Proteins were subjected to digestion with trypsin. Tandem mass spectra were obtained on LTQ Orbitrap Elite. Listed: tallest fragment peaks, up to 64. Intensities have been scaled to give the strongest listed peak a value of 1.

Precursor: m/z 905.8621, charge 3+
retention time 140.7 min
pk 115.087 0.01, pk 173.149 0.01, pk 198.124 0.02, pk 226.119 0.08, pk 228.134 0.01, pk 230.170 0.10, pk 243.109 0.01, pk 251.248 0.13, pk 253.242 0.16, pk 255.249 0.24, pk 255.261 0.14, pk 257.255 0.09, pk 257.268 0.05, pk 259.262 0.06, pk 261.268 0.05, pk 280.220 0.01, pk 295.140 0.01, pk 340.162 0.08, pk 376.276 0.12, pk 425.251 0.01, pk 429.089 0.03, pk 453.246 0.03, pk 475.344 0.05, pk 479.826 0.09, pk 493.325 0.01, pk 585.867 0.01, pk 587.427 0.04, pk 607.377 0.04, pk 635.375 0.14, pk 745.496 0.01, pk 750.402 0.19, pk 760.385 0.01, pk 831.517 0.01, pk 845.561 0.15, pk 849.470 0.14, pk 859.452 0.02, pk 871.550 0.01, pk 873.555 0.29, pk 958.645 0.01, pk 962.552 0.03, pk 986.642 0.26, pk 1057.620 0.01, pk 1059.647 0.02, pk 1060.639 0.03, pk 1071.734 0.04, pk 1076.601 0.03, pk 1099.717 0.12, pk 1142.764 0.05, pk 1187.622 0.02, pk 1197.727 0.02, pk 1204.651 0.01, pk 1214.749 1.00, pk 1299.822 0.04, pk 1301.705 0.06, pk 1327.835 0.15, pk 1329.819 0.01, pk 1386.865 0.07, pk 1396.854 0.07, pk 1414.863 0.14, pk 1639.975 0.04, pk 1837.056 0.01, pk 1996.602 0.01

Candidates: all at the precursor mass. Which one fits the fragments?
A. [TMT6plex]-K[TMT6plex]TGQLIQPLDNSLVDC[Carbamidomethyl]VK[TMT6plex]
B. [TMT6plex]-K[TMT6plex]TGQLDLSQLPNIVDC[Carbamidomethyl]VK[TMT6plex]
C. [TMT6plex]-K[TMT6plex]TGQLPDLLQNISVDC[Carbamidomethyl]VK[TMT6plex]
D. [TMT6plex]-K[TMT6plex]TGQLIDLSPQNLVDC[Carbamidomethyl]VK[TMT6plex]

D: [TMT6plex]-K[TMT6plex]TGQLIDLSPQNLVDC[Carbamidomethyl]VK[TMT6plex]. Matched ions (b and y): 11 for A, 13 for B, 9 for C and 18 for D.

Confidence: almost certain, 99%
Fragment ions:
| m/z | ion |
|---|---|
| 1214.749 | b7 |
| 873.555 | b4 |
| 986.642 | b5 |
| 750.402 | y4 |
| 1327.835 | b8 |
| 845.561 | a4 |
| 1414.863 | b9 |
| 635.375 | y3 |
| 849.470 | y5 |
| 376.276 | y1 |
| 1099.717 | b6 |
| 230.170 | cleaved tag |
| 226.119 | PQ internal |
| 340.162 | PQN internal |
| 1396.854 | b9-H2O |
| 1386.865 | a9 |
| 1301.705 | y9 |
| 475.344 | y2 |
| 1071.734 | a6 |
| 1639.975 | b11 |
| 587.427 | b1 |
| 1076.601 | y7 |
| 962.552 | y6 |
| 453.246 | PQNL internal |
| 1197.727 | b7-NH3 |
| 198.124 | PQ-CO internal |
| 1187.622 | y8-NH3 |
| 243.109 | QN internal |
| 228.134 | NL internal |
| 1204.651 | y8 |
| 958.645 | a5 |
| 745.496 | b3 |